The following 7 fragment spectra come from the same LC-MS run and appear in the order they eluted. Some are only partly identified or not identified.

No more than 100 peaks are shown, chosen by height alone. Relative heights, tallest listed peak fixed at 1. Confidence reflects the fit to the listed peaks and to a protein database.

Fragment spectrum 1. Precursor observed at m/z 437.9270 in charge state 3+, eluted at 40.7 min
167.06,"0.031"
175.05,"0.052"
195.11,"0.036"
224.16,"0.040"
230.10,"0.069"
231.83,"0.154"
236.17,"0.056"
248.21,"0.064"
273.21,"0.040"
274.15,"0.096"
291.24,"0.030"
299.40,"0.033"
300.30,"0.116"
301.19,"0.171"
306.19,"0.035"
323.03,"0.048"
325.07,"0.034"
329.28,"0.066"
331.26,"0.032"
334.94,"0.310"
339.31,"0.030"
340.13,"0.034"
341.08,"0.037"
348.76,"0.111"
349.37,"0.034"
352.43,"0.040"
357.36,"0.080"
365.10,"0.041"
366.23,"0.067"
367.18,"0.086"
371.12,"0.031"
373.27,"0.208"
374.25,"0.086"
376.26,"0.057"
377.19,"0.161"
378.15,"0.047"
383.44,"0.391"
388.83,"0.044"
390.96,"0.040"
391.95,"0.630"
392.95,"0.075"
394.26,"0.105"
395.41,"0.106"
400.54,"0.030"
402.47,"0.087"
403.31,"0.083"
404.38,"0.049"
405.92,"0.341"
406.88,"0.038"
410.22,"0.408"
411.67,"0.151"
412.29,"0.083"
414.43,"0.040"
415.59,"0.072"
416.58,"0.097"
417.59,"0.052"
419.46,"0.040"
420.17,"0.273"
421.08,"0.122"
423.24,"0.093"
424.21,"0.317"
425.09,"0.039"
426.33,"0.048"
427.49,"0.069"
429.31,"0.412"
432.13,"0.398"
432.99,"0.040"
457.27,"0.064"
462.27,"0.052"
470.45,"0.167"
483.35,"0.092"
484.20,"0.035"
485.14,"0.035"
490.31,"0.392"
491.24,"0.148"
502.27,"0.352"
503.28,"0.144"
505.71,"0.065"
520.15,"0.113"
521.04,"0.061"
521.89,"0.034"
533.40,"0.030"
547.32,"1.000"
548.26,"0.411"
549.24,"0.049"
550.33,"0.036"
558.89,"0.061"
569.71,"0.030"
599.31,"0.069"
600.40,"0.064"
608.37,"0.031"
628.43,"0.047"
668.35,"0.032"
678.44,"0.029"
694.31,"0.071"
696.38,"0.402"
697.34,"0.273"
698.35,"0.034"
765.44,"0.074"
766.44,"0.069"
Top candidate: (tmt)-FIGPS(-h2o)PEVVR
Probability correct: 0.90
Other contenders: none
Peaks accounted for:
y1: 175.05
y2: 274.15
y5^2: 300.30
y6^2: 334.94
y3: 373.27
b1: 377.19
b1 13C: 378.15
y7^2: 383.44
b6^2: 405.92
y8^2: 411.67
p-H2O^3: 432.13
a2: 462.27
b7^2: 470.45
b2: 490.31
b2 13C: 491.24
y4: 502.27
y4 13C: 503.28
b3: 547.32
b3 13C: 548.26
y5: 599.31
y6: 668.35
y7: 765.44

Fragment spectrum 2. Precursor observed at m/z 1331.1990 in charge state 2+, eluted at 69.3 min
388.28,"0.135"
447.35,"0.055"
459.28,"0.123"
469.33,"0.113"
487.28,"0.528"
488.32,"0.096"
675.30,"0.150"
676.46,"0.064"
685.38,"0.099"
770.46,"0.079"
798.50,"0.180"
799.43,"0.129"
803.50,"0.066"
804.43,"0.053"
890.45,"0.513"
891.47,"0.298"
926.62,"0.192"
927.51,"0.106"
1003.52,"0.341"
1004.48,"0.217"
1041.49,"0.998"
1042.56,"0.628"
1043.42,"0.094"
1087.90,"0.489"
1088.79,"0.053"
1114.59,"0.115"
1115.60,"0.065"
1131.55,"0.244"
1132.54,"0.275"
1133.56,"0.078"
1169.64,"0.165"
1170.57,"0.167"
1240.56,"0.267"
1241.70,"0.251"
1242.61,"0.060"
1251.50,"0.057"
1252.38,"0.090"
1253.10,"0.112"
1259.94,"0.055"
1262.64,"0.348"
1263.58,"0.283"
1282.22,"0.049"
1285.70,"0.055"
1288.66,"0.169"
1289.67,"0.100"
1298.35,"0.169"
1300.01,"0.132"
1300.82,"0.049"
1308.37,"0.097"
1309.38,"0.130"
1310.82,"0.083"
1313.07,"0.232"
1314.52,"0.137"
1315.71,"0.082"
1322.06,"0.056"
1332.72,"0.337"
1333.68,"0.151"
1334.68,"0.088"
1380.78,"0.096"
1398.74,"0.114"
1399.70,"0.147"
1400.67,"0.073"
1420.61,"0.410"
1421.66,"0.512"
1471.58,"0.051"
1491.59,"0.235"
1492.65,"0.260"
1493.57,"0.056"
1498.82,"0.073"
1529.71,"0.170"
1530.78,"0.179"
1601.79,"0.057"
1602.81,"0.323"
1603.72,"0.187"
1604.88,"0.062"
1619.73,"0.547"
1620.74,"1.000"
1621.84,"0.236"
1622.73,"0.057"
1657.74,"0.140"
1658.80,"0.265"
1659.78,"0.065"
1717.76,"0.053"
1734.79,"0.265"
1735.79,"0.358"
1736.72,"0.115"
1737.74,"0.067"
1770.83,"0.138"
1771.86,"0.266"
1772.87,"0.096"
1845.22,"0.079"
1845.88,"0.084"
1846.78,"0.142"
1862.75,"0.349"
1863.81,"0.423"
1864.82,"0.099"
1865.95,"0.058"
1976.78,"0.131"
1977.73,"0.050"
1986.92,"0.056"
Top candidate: (tmt)-ASVPTIQDQASAMQLSQC(nem)AK(tmt) picked at isotope +1
Probability correct: 0.90
Other contenders: none
Peaks accounted for:
b2: 388.28
y2: 447.35
a3: 459.28
b3-H2O: 469.33
b3: 487.28
b3 13C: 488.32
y3: 675.30
y3 13C: 676.46
b5: 685.38
a6: 770.46
b6: 798.50
y4: 803.50
y5: 890.45
y5 13C: 891.47
b7: 926.62
b7 13C: 927.51
y6: 1003.52
y6 13C: 1004.48
b8: 1041.49
b8 13C: 1042.56
y17^2: 1087.90
y7-NH3: 1114.59
y7-NH3 13C: 1115.60
y7: 1131.55
b9: 1169.64
b10: 1240.56
b10 13C: 1241.70
y8: 1262.64
y8 13C: 1263.58
b12: 1398.74
y10: 1420.61
y11: 1491.59
y11 13C: 1492.65
b13: 1529.71
b13 13C: 1530.78
y12-H2O: 1601.79
y12: 1619.73
b14: 1657.74
y13-NH3: 1717.76
y13: 1734.79
b15: 1770.83
y14-NH3: 1845.88
y14: 1862.75
y14 13C: 1863.81

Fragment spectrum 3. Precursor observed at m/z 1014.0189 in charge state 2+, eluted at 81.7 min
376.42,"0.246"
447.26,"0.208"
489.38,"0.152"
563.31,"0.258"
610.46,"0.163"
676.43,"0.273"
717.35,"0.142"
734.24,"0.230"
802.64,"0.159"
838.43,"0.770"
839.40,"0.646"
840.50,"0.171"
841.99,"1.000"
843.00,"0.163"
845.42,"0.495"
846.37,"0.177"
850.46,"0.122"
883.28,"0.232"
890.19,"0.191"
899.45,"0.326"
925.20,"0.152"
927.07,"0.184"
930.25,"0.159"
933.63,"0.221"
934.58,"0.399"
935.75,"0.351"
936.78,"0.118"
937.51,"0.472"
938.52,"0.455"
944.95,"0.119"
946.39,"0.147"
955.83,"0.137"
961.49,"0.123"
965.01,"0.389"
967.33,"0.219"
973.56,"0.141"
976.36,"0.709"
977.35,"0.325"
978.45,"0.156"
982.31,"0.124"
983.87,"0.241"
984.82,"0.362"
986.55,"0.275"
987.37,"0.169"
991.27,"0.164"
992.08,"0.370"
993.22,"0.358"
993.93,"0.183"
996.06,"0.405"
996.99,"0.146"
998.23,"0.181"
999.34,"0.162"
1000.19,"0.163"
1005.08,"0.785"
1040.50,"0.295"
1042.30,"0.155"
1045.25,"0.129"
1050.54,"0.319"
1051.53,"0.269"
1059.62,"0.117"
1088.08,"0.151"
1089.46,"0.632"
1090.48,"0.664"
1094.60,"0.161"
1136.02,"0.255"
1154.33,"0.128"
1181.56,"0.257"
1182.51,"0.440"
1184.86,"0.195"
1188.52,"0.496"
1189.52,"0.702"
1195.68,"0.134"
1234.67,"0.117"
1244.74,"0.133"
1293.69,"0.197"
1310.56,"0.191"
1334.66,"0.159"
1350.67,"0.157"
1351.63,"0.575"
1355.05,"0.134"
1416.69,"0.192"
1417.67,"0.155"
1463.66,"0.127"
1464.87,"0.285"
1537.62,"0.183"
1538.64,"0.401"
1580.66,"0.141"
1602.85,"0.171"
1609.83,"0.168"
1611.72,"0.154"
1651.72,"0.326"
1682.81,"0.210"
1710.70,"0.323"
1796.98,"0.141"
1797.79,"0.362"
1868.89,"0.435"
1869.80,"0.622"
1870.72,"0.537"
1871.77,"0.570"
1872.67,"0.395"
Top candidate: (tmt)-STAC(nem)QMLVC(nem)YAK(tmt) picked at isotope +1
Probability correct: 0.55
Other contenders: (tmt)-STAC(nem)Q(deam)MLVC(nem)YAK(tmt) (confidence 0.45)
A deamidated peptide is hard to tell from a heavier isotope of the unmodified one.
Peaks accounted for (top candidate):
y2: 447.26
b3: 489.38
y3: 610.46
b4: 717.35
y4: 838.43
b5: 845.42
b5 13C: 846.37
y5: 937.51
b6: 976.36
b6 13C: 977.35
y6: 1050.54
y6 13C: 1051.53
b7: 1089.46
y7: 1181.56
b8: 1188.52
b9: 1416.69
b9 13C: 1417.67
y9: 1537.62

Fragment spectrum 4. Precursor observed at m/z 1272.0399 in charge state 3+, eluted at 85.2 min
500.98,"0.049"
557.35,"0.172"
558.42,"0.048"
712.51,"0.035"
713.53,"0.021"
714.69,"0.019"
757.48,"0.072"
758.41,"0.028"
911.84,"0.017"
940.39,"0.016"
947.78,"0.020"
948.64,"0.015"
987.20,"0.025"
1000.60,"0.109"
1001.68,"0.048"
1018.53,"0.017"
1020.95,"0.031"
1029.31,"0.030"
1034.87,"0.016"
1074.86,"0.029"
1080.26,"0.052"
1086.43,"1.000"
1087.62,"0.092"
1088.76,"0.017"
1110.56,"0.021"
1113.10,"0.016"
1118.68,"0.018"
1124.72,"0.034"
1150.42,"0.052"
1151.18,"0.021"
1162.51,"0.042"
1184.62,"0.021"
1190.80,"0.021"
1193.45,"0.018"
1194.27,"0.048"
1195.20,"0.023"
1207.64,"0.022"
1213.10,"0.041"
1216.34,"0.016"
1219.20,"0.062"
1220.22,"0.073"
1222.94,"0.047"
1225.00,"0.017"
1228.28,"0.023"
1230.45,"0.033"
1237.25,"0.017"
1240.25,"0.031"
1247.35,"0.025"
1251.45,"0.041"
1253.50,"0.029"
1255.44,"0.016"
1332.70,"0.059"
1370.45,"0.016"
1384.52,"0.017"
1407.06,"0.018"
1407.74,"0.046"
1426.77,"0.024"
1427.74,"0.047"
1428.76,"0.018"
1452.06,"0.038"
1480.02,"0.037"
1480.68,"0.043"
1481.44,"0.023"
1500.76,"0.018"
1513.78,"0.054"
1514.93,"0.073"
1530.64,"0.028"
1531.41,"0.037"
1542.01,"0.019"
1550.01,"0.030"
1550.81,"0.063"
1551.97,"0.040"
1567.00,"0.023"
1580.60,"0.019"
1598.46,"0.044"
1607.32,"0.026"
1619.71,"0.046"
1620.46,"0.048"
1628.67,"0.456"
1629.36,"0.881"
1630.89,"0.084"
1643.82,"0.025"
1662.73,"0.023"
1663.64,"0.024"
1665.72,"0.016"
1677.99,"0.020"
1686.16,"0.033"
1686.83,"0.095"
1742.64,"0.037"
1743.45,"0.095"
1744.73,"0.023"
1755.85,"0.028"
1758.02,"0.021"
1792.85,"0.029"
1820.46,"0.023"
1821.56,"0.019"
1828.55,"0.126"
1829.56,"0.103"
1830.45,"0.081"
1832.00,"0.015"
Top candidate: (tmt)-VIDPVTGK(tmt)PC(nem)AGTAYLESPLSEPREELK(tmt) picked at isotope +2
Probability correct: 0.99
Other contenders: none
Peaks accounted for:
b3: 557.35
b3 13C: 558.42
y6: 1000.60
y6 13C: 1001.68
y17^2: 1074.86
y10: 1426.77
y22^2: 1480.02
y11: 1513.78
y25^2: 1628.67
y26^2: 1686.16
y27^2: 1742.64
y13: 1755.85

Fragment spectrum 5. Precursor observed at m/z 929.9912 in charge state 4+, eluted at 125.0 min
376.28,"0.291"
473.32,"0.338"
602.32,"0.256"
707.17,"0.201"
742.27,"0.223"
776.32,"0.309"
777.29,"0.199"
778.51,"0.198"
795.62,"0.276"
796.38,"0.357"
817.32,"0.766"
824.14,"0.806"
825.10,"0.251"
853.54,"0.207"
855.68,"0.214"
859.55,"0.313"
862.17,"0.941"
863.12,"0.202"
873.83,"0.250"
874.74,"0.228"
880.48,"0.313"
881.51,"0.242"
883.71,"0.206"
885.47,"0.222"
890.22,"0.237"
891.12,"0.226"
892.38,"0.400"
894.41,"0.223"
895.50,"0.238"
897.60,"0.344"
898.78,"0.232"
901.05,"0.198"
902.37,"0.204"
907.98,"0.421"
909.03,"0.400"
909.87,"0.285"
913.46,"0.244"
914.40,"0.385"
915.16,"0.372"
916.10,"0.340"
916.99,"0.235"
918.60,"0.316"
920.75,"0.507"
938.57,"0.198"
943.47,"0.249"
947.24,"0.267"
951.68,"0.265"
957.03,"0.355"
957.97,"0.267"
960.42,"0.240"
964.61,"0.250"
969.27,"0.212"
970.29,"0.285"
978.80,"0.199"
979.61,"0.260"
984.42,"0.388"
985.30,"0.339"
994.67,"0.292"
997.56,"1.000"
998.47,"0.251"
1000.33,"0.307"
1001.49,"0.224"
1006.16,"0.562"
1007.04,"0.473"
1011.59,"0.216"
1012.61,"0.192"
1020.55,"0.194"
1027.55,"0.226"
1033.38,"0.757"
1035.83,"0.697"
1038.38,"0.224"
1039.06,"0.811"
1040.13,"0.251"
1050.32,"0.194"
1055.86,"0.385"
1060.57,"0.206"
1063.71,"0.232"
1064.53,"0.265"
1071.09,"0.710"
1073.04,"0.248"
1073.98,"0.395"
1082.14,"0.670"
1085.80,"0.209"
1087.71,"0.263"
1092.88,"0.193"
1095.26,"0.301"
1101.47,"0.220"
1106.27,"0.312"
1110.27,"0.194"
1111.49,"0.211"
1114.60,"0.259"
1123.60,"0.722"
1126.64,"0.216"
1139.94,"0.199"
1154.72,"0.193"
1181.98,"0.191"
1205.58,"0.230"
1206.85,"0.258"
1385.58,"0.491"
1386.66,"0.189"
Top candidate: (tmt)-VNEFLQVEGYSNIYAIGDC(nem)ADTK(tmt)EPK(tmt) picked at isotope +1
Probability correct: 0.90
Other contenders: none
Peaks accounted for:
y1: 376.28
y2: 473.32
y3: 602.32
y9^2: 795.62
b13^2: 862.17
b14^2 or b6-NH3: 943.47
b6: 960.42
y13^2: 997.56
b16^2: 1035.83
y5: 1060.57
y16^2: 1154.72

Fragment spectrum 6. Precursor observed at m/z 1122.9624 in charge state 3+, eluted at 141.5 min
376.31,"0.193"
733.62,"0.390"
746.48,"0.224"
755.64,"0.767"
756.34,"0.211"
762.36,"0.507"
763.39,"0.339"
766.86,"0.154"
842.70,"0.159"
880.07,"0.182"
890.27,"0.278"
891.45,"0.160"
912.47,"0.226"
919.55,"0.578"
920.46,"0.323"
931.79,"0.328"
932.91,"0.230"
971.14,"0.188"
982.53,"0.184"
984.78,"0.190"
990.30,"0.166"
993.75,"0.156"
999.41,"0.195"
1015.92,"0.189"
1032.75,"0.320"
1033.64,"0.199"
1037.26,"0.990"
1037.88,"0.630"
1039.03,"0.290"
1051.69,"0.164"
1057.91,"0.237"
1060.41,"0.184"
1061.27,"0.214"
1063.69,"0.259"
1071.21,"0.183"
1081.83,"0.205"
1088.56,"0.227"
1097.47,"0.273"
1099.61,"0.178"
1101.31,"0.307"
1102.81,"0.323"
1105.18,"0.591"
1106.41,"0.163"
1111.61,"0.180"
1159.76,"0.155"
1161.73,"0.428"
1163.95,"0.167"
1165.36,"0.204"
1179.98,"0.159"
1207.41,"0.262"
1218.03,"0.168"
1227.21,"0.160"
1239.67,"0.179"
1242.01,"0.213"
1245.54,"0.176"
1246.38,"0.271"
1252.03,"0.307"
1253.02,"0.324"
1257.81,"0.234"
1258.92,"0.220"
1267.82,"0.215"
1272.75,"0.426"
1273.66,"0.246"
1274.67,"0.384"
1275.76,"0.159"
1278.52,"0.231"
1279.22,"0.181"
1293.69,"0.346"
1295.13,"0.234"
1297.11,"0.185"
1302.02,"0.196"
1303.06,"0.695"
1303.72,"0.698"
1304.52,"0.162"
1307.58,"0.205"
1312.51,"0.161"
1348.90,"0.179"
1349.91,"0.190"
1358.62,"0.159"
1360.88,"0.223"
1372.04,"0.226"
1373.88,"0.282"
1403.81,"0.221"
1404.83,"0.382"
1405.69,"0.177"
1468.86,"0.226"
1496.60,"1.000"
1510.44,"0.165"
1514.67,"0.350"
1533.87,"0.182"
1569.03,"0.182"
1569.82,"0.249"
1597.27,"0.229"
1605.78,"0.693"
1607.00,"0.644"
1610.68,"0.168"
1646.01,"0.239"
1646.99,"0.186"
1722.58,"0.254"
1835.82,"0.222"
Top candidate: (tmt)-AMSQDGASQFQEVILQ(deam)ELELSVK(tmt)K(tmt)
Probability correct: 0.60
Other contenders: (tmt)-AMSQDGASQ(deam)FQEVILQELELSVK(tmt)K(tmt) (confidence 0.15); (tmt)-AMSQDGASQFQ(deam)EVILQELELSVK(tmt)K(tmt) (confidence 0.10)
The doubt is over which residue is modified.
Peaks accounted for (top candidate):
y1: 376.31
y2: 733.62
b12-H2O^2: 746.48
b12^2: 755.64
b5: 762.36
y11^2: 880.07
b7: 890.27
b7 13C: 891.45
y4: 919.55
y4 13C: 920.46
b16^2: 982.53
y5: 1032.75
y5 13C: 1033.64
b9-NH3: 1088.56
y6: 1161.73
y17^2: 1239.67
y7-NH3: 1257.81
y7-NH3 13C: 1258.92
y18^2 or y7: 1274.67
y19^2: 1303.72
y20^2: 1360.88
y8: 1403.81
b23^2: 1496.60
y23^2: 1533.87
y10: 1646.01
y10 13C: 1646.99

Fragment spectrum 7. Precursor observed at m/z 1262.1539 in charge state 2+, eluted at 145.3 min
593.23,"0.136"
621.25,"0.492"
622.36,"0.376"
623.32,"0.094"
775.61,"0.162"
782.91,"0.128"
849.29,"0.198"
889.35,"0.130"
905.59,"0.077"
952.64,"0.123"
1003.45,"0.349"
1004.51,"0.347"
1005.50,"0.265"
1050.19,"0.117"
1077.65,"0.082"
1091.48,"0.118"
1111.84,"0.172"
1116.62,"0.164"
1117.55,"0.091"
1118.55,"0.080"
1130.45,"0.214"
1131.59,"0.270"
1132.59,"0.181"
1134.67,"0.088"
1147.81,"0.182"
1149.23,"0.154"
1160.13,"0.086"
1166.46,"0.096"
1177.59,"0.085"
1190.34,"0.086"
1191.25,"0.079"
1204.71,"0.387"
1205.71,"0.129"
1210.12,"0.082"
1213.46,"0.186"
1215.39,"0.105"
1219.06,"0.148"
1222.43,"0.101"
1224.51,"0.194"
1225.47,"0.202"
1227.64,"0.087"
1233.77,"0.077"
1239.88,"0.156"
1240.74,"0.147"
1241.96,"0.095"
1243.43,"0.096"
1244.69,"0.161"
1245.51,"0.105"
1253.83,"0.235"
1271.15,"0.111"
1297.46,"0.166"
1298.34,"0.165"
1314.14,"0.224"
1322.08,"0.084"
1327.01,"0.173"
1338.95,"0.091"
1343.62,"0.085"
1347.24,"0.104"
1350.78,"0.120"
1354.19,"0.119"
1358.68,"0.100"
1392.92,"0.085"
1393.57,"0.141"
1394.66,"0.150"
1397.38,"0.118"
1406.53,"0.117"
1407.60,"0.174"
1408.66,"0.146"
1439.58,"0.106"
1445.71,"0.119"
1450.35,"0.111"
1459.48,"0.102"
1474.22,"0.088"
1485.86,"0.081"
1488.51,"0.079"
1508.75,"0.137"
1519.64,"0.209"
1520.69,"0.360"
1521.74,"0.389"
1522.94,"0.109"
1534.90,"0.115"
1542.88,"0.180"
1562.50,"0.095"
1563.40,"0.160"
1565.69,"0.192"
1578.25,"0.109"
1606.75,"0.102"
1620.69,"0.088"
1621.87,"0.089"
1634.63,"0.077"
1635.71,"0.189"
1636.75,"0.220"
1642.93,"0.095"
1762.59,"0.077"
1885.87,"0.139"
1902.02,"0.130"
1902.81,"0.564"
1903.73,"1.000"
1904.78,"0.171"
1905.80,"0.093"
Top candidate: unidentified

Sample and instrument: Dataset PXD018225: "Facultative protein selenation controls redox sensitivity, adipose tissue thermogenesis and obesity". organism=Mus musculus. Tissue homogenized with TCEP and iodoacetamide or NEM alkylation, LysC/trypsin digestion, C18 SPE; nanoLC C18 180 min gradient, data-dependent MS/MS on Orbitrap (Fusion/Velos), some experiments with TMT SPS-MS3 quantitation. Peptides were generated by digestion with trypsin. Precursors were fragmented using CID; instrument: LTQ Orbitrap Velos. Expect fragment mass errors of up to 0.5 m/z.